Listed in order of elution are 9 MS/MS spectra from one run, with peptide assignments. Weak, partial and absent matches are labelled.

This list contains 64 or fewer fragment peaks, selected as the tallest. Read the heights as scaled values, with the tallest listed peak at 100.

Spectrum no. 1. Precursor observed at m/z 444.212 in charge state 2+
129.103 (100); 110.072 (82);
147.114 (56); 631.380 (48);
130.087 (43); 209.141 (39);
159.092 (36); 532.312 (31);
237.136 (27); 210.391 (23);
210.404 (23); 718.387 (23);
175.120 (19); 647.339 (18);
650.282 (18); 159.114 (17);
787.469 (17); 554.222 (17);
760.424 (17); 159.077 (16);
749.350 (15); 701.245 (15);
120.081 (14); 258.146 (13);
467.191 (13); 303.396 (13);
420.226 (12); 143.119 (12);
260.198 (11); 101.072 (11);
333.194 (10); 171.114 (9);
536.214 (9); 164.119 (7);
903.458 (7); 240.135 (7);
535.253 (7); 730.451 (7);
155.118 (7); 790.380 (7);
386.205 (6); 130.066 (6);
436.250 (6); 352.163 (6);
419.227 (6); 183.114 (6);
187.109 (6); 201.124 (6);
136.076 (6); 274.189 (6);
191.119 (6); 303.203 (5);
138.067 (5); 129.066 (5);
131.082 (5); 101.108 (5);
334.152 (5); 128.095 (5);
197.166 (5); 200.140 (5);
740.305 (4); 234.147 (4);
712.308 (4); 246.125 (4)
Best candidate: HVDDSWK with an M+1 precursor, very high
Intensity explained: 51% | Source protein: Large ribosomal subunit protein uL1m (mRpL1, Q9VHT5)
Fragment ions: 101.11 Imm-K | 110.07 Imm-H | 129.10 y1-H2O | 130.09 y1-NH3 | 147.11 y1 | 159.09 Imm-W | 209.14 a2 | 237.14 b2 | 333.19 y2 | 334.15 b3-H2O | 352.16 b3 | 420.23 y3 | 467.19 b4 | 535.25 y4 | 536.21 b5-H2O | 554.22 b5 | 650.28 y5 | 712.31 a6 | 740.31 b6 | 749.35 y6

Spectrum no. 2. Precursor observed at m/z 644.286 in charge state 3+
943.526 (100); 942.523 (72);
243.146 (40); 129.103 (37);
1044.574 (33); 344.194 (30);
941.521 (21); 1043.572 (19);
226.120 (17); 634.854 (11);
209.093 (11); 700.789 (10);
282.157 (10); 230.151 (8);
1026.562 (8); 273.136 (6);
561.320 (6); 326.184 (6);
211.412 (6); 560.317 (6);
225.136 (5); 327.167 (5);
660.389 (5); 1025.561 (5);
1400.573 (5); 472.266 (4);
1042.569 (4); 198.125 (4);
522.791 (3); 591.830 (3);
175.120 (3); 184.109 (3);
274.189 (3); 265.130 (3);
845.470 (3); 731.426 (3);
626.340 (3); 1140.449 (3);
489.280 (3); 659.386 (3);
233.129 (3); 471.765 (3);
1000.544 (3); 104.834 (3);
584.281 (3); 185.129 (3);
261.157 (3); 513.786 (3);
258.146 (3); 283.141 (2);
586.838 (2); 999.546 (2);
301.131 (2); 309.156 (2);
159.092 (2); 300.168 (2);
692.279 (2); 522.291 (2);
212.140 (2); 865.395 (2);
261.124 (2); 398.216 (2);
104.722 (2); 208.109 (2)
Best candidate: TKNWPYC[+57.0215]DGSHGEHNK with an M+1 precursor, high
Intensity explained: 27% | Source protein: CDGSH iron-sulfur domain protein (Cisd, Q9VAM6)
Fragment ions: 129.10 y1-H2O | 159.09 Imm-W | 212.14 b2-H2O | 230.15 b2 | 243.15 y2-H2O | 261.16 y2 | 326.18 b3-H2O | 327.17 b3-NH3 | 344.19 b3 | 398.22 y3 | 584.28 y5 | 692.28 y12-NH3 2+ | 700.79 y12 2+ | 865.40 y8 | 1140.45 y10 | 1400.57 y12

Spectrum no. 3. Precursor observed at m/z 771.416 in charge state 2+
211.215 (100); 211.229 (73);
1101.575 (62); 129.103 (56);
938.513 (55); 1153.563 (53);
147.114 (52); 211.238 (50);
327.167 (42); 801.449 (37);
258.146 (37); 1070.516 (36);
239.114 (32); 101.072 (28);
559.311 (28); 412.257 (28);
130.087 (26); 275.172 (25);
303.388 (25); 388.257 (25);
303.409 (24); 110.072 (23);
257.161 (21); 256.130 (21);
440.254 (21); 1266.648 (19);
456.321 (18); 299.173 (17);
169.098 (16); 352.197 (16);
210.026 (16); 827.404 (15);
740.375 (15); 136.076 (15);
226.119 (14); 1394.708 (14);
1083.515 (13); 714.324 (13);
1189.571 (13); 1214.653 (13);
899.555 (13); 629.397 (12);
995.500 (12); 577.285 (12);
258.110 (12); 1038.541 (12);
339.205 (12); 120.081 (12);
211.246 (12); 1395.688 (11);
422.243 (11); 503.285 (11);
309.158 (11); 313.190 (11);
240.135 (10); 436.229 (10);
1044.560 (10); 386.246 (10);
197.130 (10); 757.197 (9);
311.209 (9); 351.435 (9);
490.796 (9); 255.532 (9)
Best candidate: TGPAIYHGQLDIQK with an M+1 precursor, very high
Intensity explained: 55% | Source protein: Beta-galactosidase (Ect3, Q9VGE7)
Fragment ions: 101.07 Imm-Q | 110.07 Imm-H | 129.10 y1-H2O | 130.09 y1-NH3 | 136.08 Imm-Y | 147.11 y1 | 169.10 internal PA | 226.12 internal GPA | 256.13 b3 | 257.16 y2-H2O | 258.15 y2-NH3 | 275.17 y2 | 299.17 a4 | 309.16 b4-H2O | 327.17 b4 | 339.21 internal GPAI | 388.26 y3 | 412.26 a5 | 422.24 b5-H2O | 436.23 internal HGQL | 440.25 b5 | 503.29 y4 | 577.29 b11 2+ | 740.38 b7 | 801.45 y7 | 938.51 y8 | 1038.54 b10 | 1101.58 y9 | 1153.56 b11 | 1214.65 y10 | 1266.65 b12 | 1394.71 b13

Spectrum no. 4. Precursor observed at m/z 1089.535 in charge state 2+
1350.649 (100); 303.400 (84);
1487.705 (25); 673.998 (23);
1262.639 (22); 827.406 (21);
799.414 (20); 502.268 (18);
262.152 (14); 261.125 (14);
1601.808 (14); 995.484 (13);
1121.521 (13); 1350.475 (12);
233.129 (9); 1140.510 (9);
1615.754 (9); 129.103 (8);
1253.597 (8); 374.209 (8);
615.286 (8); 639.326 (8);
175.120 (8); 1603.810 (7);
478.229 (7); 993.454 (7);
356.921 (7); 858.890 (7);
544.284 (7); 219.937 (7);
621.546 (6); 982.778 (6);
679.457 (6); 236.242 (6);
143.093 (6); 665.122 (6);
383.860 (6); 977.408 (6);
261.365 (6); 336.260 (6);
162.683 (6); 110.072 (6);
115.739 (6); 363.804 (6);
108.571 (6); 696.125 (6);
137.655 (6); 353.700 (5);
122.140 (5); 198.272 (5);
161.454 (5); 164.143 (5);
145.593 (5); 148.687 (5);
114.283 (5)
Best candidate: TSPYLQHPIFQSYHSESR with an M+1 precursor, very high
Intensity explained: 42% | Source protein: Glycine cleavage system P protein (Gldc, Q9VH09)
Fragment ions: 110.07 Imm-H | 175.12 y1 | 262.15 y2 | 374.21 internal PYL | 478.23 y4 | 502.27 internal PYLQ | 544.28 b5-H2O | 615.29 y5 | 639.33 internal PYLQH | 799.41 a7 | 827.41 b7 | 1140.51 y9 | 1253.60 y10 | 1350.65 y11 | 1487.71 y12 | 1615.75 y13

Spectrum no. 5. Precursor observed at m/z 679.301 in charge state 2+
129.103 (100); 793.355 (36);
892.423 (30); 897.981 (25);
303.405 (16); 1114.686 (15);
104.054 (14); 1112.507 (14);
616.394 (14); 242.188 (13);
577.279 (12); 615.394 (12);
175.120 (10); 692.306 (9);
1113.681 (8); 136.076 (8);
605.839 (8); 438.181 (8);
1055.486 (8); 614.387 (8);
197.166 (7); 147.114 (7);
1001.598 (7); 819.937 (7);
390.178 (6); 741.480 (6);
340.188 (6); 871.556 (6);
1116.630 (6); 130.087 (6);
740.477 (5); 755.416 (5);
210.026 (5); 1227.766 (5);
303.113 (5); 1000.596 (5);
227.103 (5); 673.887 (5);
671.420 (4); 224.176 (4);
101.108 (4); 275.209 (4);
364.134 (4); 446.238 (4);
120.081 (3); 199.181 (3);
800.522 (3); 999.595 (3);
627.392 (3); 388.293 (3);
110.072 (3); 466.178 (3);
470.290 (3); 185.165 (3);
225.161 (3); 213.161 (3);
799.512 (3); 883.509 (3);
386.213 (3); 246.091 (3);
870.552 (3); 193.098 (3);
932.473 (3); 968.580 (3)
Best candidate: GGMGYVTDMAAER, very high
Intensity explained: 29% | Source protein: Short-chain specific acyl-CoA dehydrogenase, mitochondrial (Arc42, Q9VDT1) | Cleavage: one end was not made by the enzyme
Fragment ions: 104.05 Imm-M | 136.08 Imm-Y | 175.12 y1 | 246.09 b3 | 303.11 b4 | 438.18 a5 | 446.24 y4 | 466.18 b5 | 577.28 y5 | 692.31 y6 | 793.36 y7 | 892.42 y8 | 1055.49 y9 | 1112.51 y10

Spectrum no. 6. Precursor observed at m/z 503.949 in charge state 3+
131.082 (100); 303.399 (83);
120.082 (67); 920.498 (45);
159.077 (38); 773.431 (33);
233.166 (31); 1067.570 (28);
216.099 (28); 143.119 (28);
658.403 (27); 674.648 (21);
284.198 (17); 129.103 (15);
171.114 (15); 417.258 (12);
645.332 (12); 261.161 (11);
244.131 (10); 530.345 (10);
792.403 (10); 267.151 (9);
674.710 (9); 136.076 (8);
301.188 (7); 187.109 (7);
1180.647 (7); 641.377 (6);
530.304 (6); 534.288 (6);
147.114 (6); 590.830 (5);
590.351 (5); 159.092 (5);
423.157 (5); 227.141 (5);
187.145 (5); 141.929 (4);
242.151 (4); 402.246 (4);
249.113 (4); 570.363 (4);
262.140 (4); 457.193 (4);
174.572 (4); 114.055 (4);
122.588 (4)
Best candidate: SAGLLFFDQINRK with an M+1 precursor, very high
Intensity explained: 69% | Source protein: Endonuclease (EndoG, Q7JXB9)
Fragment ions: 120.08 Imm-F | 129.10 y1-H2O | 131.08 a2 | 143.12 internal GL-CO | 147.11 y1 | 159.08 b2 | 171.11 internal GL | 216.10 b3 | 233.17 internal LF-CO | 242.15 internal QI | 261.16 internal LF | 284.20 internal GLL | 417.26 y3 | 530.35 y4 | 534.29 y8 2+ | 590.83 y9 2+ | 641.38 y5-NH3 | 658.40 y5 | 773.43 y6 | 920.50 y7 | 1067.57 y8 | 1180.65 y9

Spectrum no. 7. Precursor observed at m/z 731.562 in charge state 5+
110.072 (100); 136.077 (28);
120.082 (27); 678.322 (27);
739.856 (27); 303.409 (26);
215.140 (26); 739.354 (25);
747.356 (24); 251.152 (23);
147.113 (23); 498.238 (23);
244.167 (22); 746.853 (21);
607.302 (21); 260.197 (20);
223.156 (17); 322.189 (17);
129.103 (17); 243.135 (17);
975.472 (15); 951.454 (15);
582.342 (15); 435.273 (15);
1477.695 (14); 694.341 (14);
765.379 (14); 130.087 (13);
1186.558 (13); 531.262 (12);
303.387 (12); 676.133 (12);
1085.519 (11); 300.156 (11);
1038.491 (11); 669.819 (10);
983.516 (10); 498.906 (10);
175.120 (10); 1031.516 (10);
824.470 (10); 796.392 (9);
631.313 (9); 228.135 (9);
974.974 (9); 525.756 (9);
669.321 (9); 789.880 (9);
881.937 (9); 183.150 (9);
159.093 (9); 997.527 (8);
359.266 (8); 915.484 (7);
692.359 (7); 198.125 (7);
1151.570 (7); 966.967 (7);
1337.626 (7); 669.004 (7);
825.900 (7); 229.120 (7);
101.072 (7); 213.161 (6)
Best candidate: HLNEGDRIDFGTHVIDALATPGHTNGC[+57.0215]MTYVIK with an M+1 precursor, high
Intensity explained: 65% | Source protein: Persulfide dioxygenase ETHE1, mitochondrial (CG30022;CG30023, Q86PD3)
Fragment ions: 110.07 Imm-H | 120.08 Imm-F | 129.10 y1-H2O | 130.09 y1-NH3 | 136.08 Imm-Y | 147.11 y1 | 213.16 internal VI | 223.16 a2 | 228.14 internal LN | 229.12 internal ID | 251.15 b2 | 260.20 y2 | 300.16 internal IDA | 359.27 y3 | 498.24 b13 3+ | 525.76 b9 2+ | 531.26 b14 3+ | 607.30 b16 3+ | 669.32 b12-H2O 2+ | 669.82 b12-NH3 2+ | 678.32 b12 2+ | 692.36 b19 3+ | 739.35 y13 2+ | 739.86 y13 2+ M+1 | 746.85 b13 2+ | 747.36 b13 2+ M+1 | 789.88 y14 2+ | 796.39 b14 2+ | 881.94 y16 2+ | 974.97 y18 2+ | 975.47 y18 2+ M+1 | 1031.52 y19 2+ | 1085.52 y9 | 1186.56 y10 | 1337.63 b12-H2O | 1477.70 y13

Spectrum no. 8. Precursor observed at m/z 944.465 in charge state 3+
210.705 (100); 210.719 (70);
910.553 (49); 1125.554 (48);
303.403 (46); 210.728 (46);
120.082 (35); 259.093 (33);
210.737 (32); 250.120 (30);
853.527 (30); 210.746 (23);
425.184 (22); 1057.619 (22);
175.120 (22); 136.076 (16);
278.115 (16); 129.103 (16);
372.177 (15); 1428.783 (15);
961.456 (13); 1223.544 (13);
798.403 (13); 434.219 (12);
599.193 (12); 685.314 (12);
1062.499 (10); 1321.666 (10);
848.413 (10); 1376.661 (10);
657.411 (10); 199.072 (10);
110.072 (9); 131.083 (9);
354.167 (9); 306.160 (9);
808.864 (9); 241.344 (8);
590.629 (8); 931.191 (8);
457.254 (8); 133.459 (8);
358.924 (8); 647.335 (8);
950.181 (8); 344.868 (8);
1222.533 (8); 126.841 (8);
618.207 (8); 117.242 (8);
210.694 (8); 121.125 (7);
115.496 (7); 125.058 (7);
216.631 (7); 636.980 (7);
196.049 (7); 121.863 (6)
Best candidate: NYFPTSGENVIITGLC[+57.0215]TNAENVQMR with an M+3 precursor, moderate; else NYFPTSGEN[+0.9840]VIITGLC[+57.0215]TNAENVQMR with an M+2 precursor, very low
Deamidation and a 13C precursor both add about 1 Da.
Source protein: SD07787p (Mipep, Q8T8Q1)
Fragment ions for the leading candidate: 120.08 Imm-F | 136.08 Imm-Y | 175.12 y1 | 250.12 a2 | 278.12 b2 | 306.16 y2 | 425.18 b3 | 434.22 y3 | 647.34 y5 | 961.46 y8 | 1062.50 y9 | 1222.53 y10 | 1223.54 y10 M+1

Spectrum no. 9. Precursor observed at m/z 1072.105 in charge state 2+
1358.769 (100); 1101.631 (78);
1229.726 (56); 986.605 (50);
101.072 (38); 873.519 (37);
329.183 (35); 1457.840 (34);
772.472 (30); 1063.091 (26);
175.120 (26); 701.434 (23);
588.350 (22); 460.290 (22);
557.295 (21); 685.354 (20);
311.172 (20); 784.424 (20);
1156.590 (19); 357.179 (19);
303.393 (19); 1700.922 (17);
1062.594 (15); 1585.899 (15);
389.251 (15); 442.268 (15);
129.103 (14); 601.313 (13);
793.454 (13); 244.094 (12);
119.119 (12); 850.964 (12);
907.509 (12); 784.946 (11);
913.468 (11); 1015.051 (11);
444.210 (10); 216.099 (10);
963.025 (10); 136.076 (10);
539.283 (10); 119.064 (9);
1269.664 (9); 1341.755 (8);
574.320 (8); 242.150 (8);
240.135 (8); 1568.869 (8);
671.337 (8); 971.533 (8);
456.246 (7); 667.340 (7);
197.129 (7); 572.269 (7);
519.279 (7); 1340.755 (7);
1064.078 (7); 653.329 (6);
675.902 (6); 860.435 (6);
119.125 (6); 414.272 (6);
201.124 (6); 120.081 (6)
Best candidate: LSQLDQVEKDLTALQATIR with an M+1 precursor, very high
Intensity explained: 86% | Source protein: ATP synthase subunit O, mitochondrial (ATPsynO, Q24439)
Fragment ions: 101.07 Imm-Q | 175.12 y1 | 201.12 b2 | 216.10 internal SQ | 242.15 internal QL | 244.09 internal DQ | 311.17 b3-H2O | 329.18 b3 | 357.18 internal QLD | 389.25 y3 | 414.27 a4 | 442.27 b4 | 444.21 internal SQLD | 456.25 internal LDQV | 460.29 y4 | 539.28 b5-H2O | 557.30 b5 | 588.35 y5 | 667.34 b6-H2O | 685.35 b6 | 701.43 y6 | 772.47 y7 | 784.42 b7 | 784.95 y14-NH3 2+ | 793.45 y14 2+ | 850.96 y15 2+ | 873.52 y8 | 907.51 y16 2+ | 913.47 b8 | 963.03 y17-NH3 2+ | 971.53 y17 2+ | 986.61 y9 | 1015.05 y18 2+ | 1062.59 prec-H2O 2+ | 1063.09 prec-NH3 2+ | 1101.63 y10 | 1156.59 b10 | 1229.73 y11 | 1269.66 b11 | 1340.76 y12-H2O | 1341.76 y12-NH3 | 1358.77 y12 | 1457.84 y13 | 1568.87 y14-NH3 | 1585.90 y14 | 1700.92 y15

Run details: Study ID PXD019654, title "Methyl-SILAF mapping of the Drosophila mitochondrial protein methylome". The biological source of the sample is Drosophila melanogaster. The protease used was trypsin. Fragmentation | HCD.